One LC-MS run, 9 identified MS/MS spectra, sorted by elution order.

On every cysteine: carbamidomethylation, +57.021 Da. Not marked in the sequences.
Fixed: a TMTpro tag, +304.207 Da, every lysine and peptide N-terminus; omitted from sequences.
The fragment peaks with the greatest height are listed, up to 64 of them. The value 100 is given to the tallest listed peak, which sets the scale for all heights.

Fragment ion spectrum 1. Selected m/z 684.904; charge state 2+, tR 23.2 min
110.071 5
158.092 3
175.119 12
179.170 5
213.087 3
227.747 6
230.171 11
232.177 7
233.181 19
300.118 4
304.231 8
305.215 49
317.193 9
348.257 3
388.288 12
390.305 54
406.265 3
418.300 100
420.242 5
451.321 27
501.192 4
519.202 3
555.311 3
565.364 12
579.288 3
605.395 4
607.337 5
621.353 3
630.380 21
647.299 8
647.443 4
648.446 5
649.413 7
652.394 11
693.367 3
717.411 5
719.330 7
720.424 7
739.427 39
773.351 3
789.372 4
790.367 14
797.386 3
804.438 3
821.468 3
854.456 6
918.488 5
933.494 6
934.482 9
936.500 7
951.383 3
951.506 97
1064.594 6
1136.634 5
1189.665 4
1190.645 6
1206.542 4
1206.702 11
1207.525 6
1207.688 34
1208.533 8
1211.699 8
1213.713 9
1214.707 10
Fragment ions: PD internal at 213.09; PDS internal at 300.12; intact tag at 305.22; a1 at 390.31; b1 at 418.30; y1 at 451.32; PDSSN internal at 501.19; y2 at 565.36; b3 at 630.38; y3 at 652.39; b4 at 717.41; y4 at 739.43; b5 at 804.44; y5 at 854.46; b6 at 918.49; y6-18 at 933.49; y6-17 at 934.48; y6 at 951.51
First choice: LPDSSNK (0.99)

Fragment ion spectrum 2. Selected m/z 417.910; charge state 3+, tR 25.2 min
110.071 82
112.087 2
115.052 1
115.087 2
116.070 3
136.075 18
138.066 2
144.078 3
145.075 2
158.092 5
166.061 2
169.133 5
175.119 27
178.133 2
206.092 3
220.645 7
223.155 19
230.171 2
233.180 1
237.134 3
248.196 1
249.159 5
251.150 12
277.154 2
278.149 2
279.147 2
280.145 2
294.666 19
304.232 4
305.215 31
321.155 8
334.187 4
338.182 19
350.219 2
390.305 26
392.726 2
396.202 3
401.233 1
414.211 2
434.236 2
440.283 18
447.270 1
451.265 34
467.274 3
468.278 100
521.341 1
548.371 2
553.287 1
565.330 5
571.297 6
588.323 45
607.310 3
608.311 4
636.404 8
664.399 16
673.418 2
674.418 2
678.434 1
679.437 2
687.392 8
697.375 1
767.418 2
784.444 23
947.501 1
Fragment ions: H immonium at 110.07; R-17 immonium at 112.09; Y immonium at 136.08; y1-17 at 158.09; y1 at 175.12; HI-28 internal at 223.16; VH internal at 237.13; IY-28 internal at 249.16; HI internal at 251.15; IY internal at 277.15; y4^2 at 294.67; intact tag at 305.22; y2-17 at 321.16; PVH internal at 334.19; y2 at 338.18; VHI internal at 350.22; y6^2 at 392.73; b4^2 at 401.23; HIY internal at 414.21; y3-17 at 434.24; a1 at 440.28; PVHI internal at 447.27; y3 at 451.27; b1 at 468.28; b2 at 565.33; y4-17 at 571.30; y4 at 588.32; a3 at 636.40; b3 at 664.40; y5 at 687.39; y6-17 at 767.42; y6 at 784.44
First choice: YPVHIYR (0.99)

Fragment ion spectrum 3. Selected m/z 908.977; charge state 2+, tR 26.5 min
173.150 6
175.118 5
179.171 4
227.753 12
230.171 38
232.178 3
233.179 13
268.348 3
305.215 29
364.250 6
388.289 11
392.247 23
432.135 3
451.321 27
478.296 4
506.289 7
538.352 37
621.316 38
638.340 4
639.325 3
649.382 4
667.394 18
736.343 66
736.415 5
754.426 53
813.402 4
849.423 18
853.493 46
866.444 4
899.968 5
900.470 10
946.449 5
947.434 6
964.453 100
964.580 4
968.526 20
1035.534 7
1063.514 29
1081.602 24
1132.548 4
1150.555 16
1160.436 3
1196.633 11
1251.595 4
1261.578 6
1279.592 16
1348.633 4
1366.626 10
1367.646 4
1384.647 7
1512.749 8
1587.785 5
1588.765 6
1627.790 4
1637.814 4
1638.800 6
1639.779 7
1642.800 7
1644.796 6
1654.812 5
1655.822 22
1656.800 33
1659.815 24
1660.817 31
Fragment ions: intact tag at 305.22; a1 at 364.25; b1 at 392.25; y1 at 451.32; a2 at 478.30; b2 at 506.29; y2 at 538.35; b3 at 621.32; y3-18 at 649.38; y3 at 667.39; b4 at 736.34; y4-18 at 736.42; y4 at 754.43; b5 at 849.42; y5 at 853.49; p-18^2 at 899.97; b6-18 at 946.45; b6-17 at 947.43; b6 at 964.45; y6 at 968.53; a7 at 1035.53; b7 at 1063.51; y7 at 1081.60; b8-18 at 1132.55; b8 at 1150.56; y8 at 1196.63; a9 at 1251.60; b9-18 at 1261.58; b9 at 1279.59; b10 at 1366.63
First choice: SNDDLDVSESK (0.99)

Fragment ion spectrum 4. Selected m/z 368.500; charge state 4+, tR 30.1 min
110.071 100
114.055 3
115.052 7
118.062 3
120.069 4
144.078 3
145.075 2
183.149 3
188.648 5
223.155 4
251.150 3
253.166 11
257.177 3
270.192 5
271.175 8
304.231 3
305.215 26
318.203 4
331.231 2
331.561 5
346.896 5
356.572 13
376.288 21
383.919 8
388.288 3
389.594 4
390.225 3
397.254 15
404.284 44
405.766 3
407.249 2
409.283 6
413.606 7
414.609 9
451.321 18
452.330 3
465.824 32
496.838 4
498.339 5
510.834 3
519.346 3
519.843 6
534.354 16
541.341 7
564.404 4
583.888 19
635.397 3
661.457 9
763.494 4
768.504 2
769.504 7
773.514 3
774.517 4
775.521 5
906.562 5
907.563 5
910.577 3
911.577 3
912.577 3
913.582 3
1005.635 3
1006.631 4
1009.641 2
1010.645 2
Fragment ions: H immonium at 110.07; HL-28 internal at 223.16; HL internal at 251.15; LR internal at 270.19; b2^2 at 271.18; intact tag at 305.22; y3^2 at 331.23; y6^3 at 356.57; a1 at 376.29; b4-17^2 at 397.25; b1 at 404.28; b4^2 at 405.77; HLR internal at 407.25; y4^2 at 409.28; y1 at 451.32; y5^2 at 465.82; b6^2 at 510.83; y6^2 at 534.35; b2 at 541.34; y2 at 564.40; y3 at 661.46
First choice: VHLRPLK (0.99)

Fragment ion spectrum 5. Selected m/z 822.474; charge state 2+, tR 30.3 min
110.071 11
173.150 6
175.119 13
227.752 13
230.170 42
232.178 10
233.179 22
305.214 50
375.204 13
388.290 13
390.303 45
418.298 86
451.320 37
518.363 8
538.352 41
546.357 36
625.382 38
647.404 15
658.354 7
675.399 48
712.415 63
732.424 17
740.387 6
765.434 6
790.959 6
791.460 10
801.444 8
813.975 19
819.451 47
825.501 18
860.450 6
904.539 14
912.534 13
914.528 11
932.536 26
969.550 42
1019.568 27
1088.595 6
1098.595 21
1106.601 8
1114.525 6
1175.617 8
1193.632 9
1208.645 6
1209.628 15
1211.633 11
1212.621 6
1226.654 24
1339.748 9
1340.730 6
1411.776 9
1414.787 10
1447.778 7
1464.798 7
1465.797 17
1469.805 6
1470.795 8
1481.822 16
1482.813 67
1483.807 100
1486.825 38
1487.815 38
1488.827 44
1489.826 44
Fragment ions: intact tag at 305.21; a1 at 390.30; b1 at 418.30; y1 at 451.32; a2 at 518.36; y2 at 538.35; b2 at 546.36; y3 at 625.38; a3 at 647.40; b3 at 675.40; y4 at 712.42; b4 at 732.42; a5 at 791.46; b5-18 at 801.44; b5 at 819.45; y5 at 825.50; a6 at 904.54; y6 at 912.53; b6-18 at 914.53; b6 at 932.54; y7 at 969.55; b7 at 1019.57; b8-18 at 1088.60; y8 at 1098.60; b8 at 1106.60; b9-18 at 1175.62; b9 at 1193.63; y9-18 at 1208.65; y9-17 at 1209.63; y9 at 1226.65
First choice: LQEGSLSSSK (0.99)

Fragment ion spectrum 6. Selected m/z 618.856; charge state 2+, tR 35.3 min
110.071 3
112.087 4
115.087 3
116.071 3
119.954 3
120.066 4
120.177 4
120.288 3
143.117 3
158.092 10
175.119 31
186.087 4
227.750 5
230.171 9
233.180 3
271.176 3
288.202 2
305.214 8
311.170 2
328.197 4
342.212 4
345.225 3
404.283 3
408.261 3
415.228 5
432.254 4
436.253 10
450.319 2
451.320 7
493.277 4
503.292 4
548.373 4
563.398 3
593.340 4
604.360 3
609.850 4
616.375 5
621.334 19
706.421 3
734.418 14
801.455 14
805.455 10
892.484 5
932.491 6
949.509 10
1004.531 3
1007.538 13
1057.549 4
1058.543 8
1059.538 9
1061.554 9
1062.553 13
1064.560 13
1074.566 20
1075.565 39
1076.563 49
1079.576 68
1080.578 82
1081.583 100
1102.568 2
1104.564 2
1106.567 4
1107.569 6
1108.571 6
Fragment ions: R-17 immonium at 112.09; y1-17 at 158.09; y1 at 175.12; y2-17 at 271.18; y2 at 288.20; intact tag at 305.21; y3-17 at 328.20; y3 at 345.23; a1 at 408.26; y4-17 at 415.23; y4 at 432.25; b1 at 436.25; b2 at 493.28; y5 at 503.29; a3 at 593.34; p-18^2 at 609.85; y6 at 616.38; b3 at 621.33; a4 at 706.42; b4 at 734.42; y8 at 801.46; b5 at 805.46; b6 at 892.48; b7-17 at 932.49; b7 at 949.51
First choice: MGQLASGIR (0.99)

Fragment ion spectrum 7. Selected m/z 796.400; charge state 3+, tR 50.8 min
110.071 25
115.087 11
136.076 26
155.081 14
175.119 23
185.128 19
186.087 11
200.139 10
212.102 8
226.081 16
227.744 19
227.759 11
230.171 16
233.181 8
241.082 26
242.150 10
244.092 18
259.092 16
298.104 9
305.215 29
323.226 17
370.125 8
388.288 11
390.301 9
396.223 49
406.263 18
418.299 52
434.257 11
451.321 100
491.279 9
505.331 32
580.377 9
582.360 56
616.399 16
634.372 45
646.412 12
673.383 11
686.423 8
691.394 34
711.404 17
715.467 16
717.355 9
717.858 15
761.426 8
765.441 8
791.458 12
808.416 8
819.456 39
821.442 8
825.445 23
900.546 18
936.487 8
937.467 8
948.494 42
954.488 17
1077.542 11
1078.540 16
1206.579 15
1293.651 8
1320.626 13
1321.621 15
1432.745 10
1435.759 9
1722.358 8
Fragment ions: GQ internal at 186.09; EN-18 internal at 226.08; EE-18 internal at 241.08; EN internal at 244.09; EE internal at 259.09; intact tag at 305.22; a1 at 390.30; b1 at 418.30; y1 at 451.32; b2 at 505.33; y2 at 582.36; b3 at 634.37; b4-18 at 673.38; b4 at 691.39; y3 at 711.40; a5 at 791.46; y4-17 at 808.42; b5 at 819.46; y4 at 825.45; y5-18 at 936.49; y5-17 at 937.47; b6 at 948.49; y5 at 954.49; b7 at 1077.54; b8 at 1206.58; b9 at 1320.63; b9 iso1 at 1321.62
First choice: LSEGQEEENLENEMK (0.99)

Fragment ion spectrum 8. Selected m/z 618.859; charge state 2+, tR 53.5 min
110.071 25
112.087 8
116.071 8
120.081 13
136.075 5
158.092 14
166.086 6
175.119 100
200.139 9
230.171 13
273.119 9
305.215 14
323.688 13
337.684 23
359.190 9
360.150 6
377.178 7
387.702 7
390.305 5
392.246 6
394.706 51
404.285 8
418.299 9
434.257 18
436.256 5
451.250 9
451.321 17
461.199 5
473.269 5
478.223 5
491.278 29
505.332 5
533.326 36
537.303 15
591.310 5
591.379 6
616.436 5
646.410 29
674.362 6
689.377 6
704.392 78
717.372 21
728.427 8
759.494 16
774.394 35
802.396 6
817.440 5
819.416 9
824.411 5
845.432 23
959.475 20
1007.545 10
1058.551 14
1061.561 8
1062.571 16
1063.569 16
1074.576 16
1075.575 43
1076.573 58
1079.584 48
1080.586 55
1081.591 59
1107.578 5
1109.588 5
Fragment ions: R-17 immonium at 112.09; y1-17 at 158.09; y1 at 175.12; y2-17 at 273.12; intact tag at 305.22; y3-17 at 360.15; y3 at 377.18; a1 at 390.31; b1 at 418.30; y4-17 at 461.20; y4 at 478.22; a2 at 505.33; b2 at 533.33; y5 at 591.31; b3 at 646.41; y6 at 704.39; b4 at 759.49; y7-17 at 802.40; y7 at 819.42
First choice: LDLLTSDR (0.99)

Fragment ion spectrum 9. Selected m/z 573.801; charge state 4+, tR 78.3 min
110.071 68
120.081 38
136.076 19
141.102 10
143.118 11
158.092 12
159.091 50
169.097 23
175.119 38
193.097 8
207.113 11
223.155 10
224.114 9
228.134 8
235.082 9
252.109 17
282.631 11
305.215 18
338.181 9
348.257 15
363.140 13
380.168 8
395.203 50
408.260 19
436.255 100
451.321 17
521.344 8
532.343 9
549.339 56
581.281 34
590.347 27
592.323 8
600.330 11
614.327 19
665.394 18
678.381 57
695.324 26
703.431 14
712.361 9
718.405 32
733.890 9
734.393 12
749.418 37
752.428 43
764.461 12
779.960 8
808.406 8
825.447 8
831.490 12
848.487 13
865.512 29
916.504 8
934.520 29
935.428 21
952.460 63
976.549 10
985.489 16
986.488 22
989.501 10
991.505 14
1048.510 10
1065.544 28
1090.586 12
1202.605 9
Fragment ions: H immonium at 110.07; Y immonium at 136.08; y1-17 at 158.09; W immonium at 159.09; y1 at 175.12; NH-28 internal at 224.11; VQ internal at 228.13; NH internal at 252.11; y4-17^2 at 282.63; intact tag at 305.22; y2 at 338.18; QNH internal at 380.17; y3 at 395.20; a1 at 408.26; b1 at 436.26; a2 at 521.34; b2 at 549.34; y4 at 581.28; b8^2 at 614.33; b3 at 678.38; y5 at 695.32; b11-18^2 at 733.89; b11-18^2 iso1 at 734.39; b4 at 749.42; y6 at 808.41; b5 at 848.49; y8-17 at 935.43; y8 at 952.46; b6 at 976.55; y9-17 at 1048.51; y9 at 1065.54; b7 at 1090.59; y10 at 1202.61
First choice: MIEAVQNHIGSLNWGYR (0.99)

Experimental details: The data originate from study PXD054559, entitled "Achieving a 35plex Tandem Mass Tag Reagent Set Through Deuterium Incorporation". Biological source: Homo sapiens. Peptides were generated by digestion with trypsin. Precursor fragmentation: HCD.